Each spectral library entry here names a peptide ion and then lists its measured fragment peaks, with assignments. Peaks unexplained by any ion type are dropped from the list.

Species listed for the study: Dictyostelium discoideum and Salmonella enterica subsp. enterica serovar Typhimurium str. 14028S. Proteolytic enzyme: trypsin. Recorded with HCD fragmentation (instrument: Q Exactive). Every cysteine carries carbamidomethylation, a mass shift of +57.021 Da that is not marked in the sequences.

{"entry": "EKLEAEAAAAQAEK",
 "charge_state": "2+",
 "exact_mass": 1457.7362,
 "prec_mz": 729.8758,
 "data": [[240.133, 999, "b2-H2O"], [129.102, 925, "y1-H2O"], [1088.519, 755, "y11"], [1201.606, 601, "y12"], [371.228, 599, "b3"], [959.474, 578, "y10"], [888.437, 455, "y9"], [759.398, 417, "y8"], [258.144, 374, "b2"], [688.358, 365, "y7"], [720.869, 290, "precursor-H2O^2+"], [353.217, 276, "b3-H2O"], [546.286, 262, "y5"], [617.323, 221, "y6"], [347.193, 211, "y3"], [147.112, 207, "y1"], [482.259, 180, "b4-H2O"], [665.357, 159, "y13^2+"], [475.248, 133, "y4"], [553.296, 121, "b5-H2O"], [500.270, 120, "b4"], [276.155, 97, "y2"], [571.306, 91, "b5"], [130.086, 53, "y1-NH3"], [243.134, 50, "int(LE)"], [201.086, 49, "int(EA)"], [753.366, 49, "b7-H2O"], [458.221, 49, "y4-NH3"], [457.235, 48, "b9^2+"], [1070.506, 44, "y11-H2O"], [101.071, 43, "imm. Q"], [870.417, 41, "y9-H2O"], [272.123, 39, "int(AEA)"], [682.337, 39, "b6-H2O"], [200.102, 36, "int(AQ)"], [913.450, 30, "b9"], [215.138, 30, "int(LE-CO)"], [329.180, 28, "y3-H2O"]]}
Estimated confidence: 99%

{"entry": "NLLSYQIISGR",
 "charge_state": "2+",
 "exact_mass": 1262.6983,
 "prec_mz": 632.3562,
 "data": [[200.139, 999, "a2"], [923.490, 886, "y8"], [1036.576, 552, "y9"], [228.134, 474, "b2"], [136.075, 304, "imm. Y"], [175.119, 244, "y1"], [341.217, 243, "b3"], [836.464, 242, "y7"], [183.112, 206, "int(LS-H2O)"], [545.340, 166, "y5"], [673.398, 159, "y6"], [201.123, 143, "int(LS)"], [319.172, 137, "y3"], [101.071, 134, "imm. Q"], [173.128, 109, "int(LS-CO)"], [432.253, 97, "y4"], [242.148, 86, "int(QI)"], [492.242, 71, "int(LSYQ)"], [656.370, 40, "y6-NH3"], [410.237, 39, "b4-H2O"]]}
Estimated confidence: 99%

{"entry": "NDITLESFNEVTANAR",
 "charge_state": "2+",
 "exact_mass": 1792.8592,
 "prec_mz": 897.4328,
 "data": [[1108.535, 999, "y10"], [1237.571, 996, "y11"], [230.077, 825, "b2"], [1451.689, 722, "y13"], [343.160, 551, "b3"], [426.195, 541, "b4-H2O"], [444.205, 458, "b4"], [532.280, 446, "y5"], [874.426, 416, "y8"], [1021.498, 369, "y9"], [1350.644, 365, "y12"], [175.118, 207, "y1"], [215.138, 205, "int(IT)"], [187.143, 145, "int(IT-CO)"], [349.150, 105, "int(SFN)"], [760.386, 103, "y7"], [120.080, 103, "imm. F"], [201.123, 100, "int(VT)"], [197.128, 93, "int(IT-H2O)"]]}
Estimated confidence: 99%

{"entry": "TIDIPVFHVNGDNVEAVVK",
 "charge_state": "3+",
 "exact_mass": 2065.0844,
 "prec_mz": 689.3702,
 "data": [[187.143, 999, "a2"], [330.164, 356, "b3"], [812.424, 309, "y15^2+"], [215.138, 219, "b2"], [640.828, 112, "y12^2+"], [201.122, 112, "int(ID-CO)"], [1044.527, 109, "y10"], [147.112, 105, "y1"], [197.128, 93, "b2-H2O"], [246.180, 92, "y2"], [129.102, 88, "y1-H2O"], [120.080, 82, "imm. F"], [229.117, 81, "int(ID)"], [714.363, 72, "y13^2+"], [1143.600, 62, "y11"], [1280.652, 58, "y12"], [926.481, 57, "y17^2+"], [130.086, 57, "y1-NH3"], [868.962, 51, "y16^2+"], [481.252, 43, "int(PVFH)"], [110.071, 42, "imm. H"], [285.133, 35, "int(FH)"], [580.321, 35, "int(PVFHV)"], [416.284, 34, "y4"], [345.248, 33, "y3"], [803.907, 31, "y15-NH3^2+"], [326.170, 29, "int(DIP)"], [344.194, 29, "int(PVF)"], [588.305, 16, "b11-H2O^2+"], [545.327, 15, "y5"], [930.477, 15, "y9"]]}
Estimated confidence: 99%